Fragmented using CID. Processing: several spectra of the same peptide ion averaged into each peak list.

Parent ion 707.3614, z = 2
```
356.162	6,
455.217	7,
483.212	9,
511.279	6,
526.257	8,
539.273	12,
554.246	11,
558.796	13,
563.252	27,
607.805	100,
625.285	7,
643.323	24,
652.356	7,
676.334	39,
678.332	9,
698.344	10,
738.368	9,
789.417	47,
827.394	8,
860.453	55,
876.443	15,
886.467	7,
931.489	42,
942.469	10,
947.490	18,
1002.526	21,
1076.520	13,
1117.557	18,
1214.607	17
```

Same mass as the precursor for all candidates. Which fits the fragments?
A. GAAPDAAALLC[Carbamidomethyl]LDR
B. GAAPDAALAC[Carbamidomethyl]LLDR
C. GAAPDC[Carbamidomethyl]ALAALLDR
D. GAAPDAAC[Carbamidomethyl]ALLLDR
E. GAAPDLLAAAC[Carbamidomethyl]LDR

A
Compare the matched b and y ions: 14 for A, 11 for B, 6 for C, 9 for D and 6 for E.

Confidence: near certain, 99%
Ion assignments: 455.217 = a_6; 483.212 = b_6; 526.257 = a_7; 539.273 = PDAAAL internal; 554.246 = b_7; 563.252 = y_4; 607.805 = y_11^2; 625.285 = b_8; 643.323 = y_12^2; 676.334 = y_5; 698.344 = precursor-H2O^2; 738.368 = b_9; 789.417 = y_6; 860.453 = y_7; 931.489 = y_8; 1002.526 = y_9; 1117.557 = y_10; 1214.607 = y_11